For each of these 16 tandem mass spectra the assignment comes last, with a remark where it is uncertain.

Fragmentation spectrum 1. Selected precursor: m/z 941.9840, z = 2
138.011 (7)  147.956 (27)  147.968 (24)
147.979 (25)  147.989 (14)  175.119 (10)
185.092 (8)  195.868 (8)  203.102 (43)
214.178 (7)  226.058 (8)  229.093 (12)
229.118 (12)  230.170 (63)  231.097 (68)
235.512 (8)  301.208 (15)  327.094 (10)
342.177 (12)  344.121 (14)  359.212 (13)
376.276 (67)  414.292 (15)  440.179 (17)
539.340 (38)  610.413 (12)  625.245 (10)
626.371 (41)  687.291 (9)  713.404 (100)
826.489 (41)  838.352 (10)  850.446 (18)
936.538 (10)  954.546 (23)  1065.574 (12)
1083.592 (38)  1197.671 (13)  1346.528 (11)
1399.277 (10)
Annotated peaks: none
First choice: none found

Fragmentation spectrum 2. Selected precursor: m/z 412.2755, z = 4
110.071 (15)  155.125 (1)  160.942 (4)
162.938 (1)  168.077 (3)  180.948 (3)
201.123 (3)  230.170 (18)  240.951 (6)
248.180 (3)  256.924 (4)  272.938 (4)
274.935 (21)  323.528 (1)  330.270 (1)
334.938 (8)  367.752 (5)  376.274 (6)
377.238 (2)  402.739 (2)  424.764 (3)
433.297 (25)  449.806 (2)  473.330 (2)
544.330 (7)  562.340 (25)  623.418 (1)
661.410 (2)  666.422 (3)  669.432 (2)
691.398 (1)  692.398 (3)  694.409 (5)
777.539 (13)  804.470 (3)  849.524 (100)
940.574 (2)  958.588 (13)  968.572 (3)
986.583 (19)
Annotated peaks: none
First choice: not identified

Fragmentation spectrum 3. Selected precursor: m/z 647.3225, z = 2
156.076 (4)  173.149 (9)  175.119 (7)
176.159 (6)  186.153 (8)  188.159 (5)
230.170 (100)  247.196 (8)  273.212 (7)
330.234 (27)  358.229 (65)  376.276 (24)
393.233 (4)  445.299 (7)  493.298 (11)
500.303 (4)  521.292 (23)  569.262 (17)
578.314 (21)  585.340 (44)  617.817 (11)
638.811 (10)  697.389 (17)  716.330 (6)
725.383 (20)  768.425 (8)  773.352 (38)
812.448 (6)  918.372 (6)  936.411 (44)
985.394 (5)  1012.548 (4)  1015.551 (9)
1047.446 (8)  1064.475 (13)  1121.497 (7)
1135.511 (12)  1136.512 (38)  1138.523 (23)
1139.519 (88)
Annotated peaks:
whole tag 230.170
b1 358.229
y8 936.411
y7 773.352
a1 330.234
b2 521.292
b3 578.314
a2 493.298
parent-17^2 638.811
y1 175.119
y6 716.330
First choice: [+229.1629]-QYGSESTHR (prob. 0.55); else none of these (prob. 0.45)

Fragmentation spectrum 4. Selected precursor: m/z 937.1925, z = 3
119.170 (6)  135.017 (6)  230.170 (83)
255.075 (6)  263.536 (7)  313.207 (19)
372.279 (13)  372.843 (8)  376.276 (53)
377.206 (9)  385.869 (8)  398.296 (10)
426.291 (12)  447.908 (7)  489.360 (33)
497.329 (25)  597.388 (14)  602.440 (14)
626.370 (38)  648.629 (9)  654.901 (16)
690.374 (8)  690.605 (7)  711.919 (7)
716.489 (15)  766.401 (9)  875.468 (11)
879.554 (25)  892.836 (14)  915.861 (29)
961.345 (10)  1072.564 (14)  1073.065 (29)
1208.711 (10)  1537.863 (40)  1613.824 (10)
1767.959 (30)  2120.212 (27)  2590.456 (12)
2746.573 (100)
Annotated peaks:
whole tag 230.170
y1 376.276
b10-64 1537.863
b4-64 626.370
y2 489.360
b12-64 1767.959
parent-64^3 915.861
y14 2120.212
y5 879.554
b3-64 497.329
y4 716.489
y3 602.440
b2-64 426.291
y8 1208.711
b1 377.206
b4 690.374
First choice: [+229.1629]-M[+15.9949]LAEPLK[+229.1629]DNDTEVYNIIK[+229.1629] (prob. 0.90)

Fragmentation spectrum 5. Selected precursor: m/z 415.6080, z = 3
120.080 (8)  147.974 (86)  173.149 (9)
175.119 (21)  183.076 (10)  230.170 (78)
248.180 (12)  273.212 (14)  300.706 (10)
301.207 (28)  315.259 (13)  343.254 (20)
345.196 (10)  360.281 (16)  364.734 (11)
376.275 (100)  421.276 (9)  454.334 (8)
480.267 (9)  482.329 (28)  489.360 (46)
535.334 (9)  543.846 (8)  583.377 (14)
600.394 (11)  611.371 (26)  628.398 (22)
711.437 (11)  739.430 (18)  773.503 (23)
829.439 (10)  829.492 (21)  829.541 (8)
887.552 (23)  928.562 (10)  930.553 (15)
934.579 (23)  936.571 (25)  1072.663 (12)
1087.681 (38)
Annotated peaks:
y1 376.275
whole tag 230.170
b2-17 482.329
b3-17 611.371
b3 628.398
b1 343.254
a1 315.259
a3 600.394
y5-18^2 364.734
First choice: [+229.1629]-LREIAGK[+229.1629] (prob. 0.30); else none of these (prob. 0.70)

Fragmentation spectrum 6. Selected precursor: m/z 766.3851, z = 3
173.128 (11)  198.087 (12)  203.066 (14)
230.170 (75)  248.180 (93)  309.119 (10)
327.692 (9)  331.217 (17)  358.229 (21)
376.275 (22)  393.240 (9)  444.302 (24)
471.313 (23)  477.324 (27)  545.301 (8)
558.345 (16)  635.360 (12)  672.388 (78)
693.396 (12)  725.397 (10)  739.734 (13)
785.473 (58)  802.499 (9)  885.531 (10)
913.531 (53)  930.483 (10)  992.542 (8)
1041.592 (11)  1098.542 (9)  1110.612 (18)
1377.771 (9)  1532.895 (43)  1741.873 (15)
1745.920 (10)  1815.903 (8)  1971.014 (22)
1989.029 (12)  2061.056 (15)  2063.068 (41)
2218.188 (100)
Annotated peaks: none
First choice: no confident match

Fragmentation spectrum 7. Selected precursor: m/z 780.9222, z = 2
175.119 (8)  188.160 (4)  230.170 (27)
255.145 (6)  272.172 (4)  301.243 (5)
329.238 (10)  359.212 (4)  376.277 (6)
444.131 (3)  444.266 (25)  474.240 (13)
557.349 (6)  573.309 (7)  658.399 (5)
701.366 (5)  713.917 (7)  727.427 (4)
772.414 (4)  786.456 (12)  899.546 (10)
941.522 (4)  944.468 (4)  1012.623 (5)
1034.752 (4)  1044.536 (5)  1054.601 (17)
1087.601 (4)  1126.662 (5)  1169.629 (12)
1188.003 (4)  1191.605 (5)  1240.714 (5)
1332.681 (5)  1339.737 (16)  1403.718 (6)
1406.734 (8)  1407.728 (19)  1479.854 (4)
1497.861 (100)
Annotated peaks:
whole tag 230.170
b2 474.240
y1 175.119
b3 573.309
y2-17 255.145
b4 701.366
parent-17^2 772.414
b1 359.212
b6 944.468
y9 1087.601
y2 272.172
First choice: [+229.1629]-EDVQWGVFVPR (prob. 0.90)

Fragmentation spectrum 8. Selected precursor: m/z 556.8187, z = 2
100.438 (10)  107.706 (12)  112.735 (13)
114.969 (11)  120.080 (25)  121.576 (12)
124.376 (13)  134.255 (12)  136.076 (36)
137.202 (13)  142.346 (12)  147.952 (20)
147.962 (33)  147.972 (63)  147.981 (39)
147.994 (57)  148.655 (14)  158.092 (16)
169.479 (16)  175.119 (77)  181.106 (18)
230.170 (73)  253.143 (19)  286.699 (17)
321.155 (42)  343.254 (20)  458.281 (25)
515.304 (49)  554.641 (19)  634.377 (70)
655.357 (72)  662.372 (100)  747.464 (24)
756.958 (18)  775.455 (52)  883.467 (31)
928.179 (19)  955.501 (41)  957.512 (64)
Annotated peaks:
b4 662.372
y1 175.119
whole tag 230.170
y5 655.357
a4 634.377
b5 775.455
b3 515.304
y2-17 321.155
Y immonium 136.076
F immonium 120.080
b2 458.281
a5 747.464
b1 343.254
y1-17 158.092
First choice: [+229.1629]-LDGFIYR (prob. 0.90)

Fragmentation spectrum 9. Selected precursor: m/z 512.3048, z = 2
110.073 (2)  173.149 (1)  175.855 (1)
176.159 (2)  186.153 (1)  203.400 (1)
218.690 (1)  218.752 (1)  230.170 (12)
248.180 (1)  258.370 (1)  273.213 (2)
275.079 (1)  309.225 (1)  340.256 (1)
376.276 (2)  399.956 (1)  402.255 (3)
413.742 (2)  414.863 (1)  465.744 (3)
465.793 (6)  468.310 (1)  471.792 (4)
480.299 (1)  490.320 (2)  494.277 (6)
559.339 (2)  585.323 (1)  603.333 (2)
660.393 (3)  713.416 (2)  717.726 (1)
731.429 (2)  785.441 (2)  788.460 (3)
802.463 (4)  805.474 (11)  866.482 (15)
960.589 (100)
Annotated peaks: none
First choice: unassigned

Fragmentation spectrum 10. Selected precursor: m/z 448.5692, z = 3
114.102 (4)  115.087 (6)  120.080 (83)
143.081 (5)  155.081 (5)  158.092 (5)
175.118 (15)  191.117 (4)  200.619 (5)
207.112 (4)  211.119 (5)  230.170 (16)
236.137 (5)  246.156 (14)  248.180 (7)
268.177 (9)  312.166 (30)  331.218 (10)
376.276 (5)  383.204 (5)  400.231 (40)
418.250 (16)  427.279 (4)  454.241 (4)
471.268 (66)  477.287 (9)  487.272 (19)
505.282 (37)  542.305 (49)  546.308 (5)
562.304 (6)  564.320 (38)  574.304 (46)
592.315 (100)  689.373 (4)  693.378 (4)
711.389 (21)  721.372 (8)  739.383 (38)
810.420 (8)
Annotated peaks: none
First choice: no reliable match

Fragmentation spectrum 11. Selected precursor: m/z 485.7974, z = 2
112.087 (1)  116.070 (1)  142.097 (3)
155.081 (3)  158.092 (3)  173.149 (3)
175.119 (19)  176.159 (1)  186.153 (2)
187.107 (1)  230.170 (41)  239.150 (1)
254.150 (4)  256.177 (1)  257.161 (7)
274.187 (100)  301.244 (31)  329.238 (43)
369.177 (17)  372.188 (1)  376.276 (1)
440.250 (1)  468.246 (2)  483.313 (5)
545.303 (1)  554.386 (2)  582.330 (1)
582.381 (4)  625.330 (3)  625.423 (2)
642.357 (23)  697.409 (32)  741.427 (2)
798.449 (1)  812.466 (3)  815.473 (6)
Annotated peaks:
y2 274.187
b1 329.238
whole tag 230.170
b5 697.409
a1 301.244
y6 642.357
y1 175.119
internal PGVD 369.177
y2-17 257.161
b3 483.313
b4 582.381
internal PGV 254.150
y1-17 158.092
internal PG 155.081
y6-17 625.330
a4 554.386
internal PGVDV 468.246
y5 545.303
y3-17 372.188
y2-18 256.177
R-17 immonium 112.087
First choice: [+229.1629]-VPGVDVR (prob. 0.90)

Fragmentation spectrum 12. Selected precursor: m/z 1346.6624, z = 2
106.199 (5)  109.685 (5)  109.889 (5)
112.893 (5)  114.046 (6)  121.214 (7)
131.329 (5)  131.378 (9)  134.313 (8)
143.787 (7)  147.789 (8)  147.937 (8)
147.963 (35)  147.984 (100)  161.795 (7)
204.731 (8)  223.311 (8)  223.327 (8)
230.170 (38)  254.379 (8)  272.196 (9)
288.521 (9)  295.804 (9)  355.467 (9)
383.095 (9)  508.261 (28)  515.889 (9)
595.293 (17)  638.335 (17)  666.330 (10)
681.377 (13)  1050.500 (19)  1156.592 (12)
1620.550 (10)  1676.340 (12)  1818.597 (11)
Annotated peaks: none
First choice: no confident match

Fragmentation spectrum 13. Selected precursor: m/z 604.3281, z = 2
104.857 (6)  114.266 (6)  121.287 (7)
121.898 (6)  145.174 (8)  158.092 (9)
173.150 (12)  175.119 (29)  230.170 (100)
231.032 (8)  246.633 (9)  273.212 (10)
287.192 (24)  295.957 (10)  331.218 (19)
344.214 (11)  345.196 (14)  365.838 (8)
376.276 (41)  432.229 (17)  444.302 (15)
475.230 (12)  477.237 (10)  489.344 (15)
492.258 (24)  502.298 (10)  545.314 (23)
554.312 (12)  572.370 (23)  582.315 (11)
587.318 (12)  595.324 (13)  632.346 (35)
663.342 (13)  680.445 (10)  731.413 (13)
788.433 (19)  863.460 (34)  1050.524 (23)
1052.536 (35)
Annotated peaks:
whole tag 230.170
b4 632.346
y9 863.460
y1 175.119
b3 545.314
b6 788.433
b2 432.229
b1 345.196
parent-18^2 595.324
b5 731.413
y7 663.342
y5 477.237
y1-17 158.092
First choice: [+229.1629]-DSLSVGTSGR (prob. 0.95)

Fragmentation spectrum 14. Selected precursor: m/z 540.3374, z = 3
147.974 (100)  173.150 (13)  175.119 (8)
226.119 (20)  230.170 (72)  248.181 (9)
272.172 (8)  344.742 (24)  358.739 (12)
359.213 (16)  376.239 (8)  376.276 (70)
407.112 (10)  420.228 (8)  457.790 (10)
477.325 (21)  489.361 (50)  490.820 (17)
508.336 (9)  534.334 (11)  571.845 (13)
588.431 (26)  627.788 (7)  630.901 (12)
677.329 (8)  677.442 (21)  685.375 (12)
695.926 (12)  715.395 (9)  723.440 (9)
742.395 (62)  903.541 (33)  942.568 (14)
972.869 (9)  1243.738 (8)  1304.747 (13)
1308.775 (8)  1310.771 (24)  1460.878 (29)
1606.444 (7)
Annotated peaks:
whole tag 230.170
y1 376.276
y6 903.541
y4 677.442
y2 477.325
b1 359.213
b4 942.568
b6^2 571.845
y7^2 630.901
b2^2 358.739
parent-18^3 534.334
b7 1243.738
First choice: [+229.1629]-EK[+229.1629]PESLTK[+229.1629] (prob. 0.75); else none of these (prob. 0.25)

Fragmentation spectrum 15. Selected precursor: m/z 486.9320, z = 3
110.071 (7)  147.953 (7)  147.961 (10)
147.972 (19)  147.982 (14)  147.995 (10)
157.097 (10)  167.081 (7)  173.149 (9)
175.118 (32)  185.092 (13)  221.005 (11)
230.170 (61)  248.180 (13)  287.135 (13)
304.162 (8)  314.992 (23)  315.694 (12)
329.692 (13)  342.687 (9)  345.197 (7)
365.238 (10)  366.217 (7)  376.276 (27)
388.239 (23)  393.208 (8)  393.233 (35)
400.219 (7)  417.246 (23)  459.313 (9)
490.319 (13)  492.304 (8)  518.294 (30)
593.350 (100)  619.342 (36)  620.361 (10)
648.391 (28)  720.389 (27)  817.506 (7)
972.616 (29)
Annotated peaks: none
First choice: no peptide assigned

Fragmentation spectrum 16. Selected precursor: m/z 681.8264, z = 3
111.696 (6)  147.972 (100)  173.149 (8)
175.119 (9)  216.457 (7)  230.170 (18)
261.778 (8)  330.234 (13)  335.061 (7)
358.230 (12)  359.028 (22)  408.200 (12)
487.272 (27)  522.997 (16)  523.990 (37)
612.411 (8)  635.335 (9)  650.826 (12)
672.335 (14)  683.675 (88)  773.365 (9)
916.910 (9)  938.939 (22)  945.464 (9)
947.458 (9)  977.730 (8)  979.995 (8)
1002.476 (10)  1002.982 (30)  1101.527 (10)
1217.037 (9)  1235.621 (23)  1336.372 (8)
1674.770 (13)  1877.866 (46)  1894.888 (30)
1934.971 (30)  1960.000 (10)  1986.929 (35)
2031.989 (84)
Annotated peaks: none
First choice: unknown

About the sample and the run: Sample species: Canis lupus familiaris. APEX2 biotin-phenol labelling, SP3 digestion with trypsin, TMT10plex labelling, high-pH fractionation into 6 fractions, nanoLC on Orbitrap Fusion Lumos, data-dependent acquisition. Proteins were cut into peptides with trypsin. The instrument in this experiment was Orbitrap Fusion Lumos.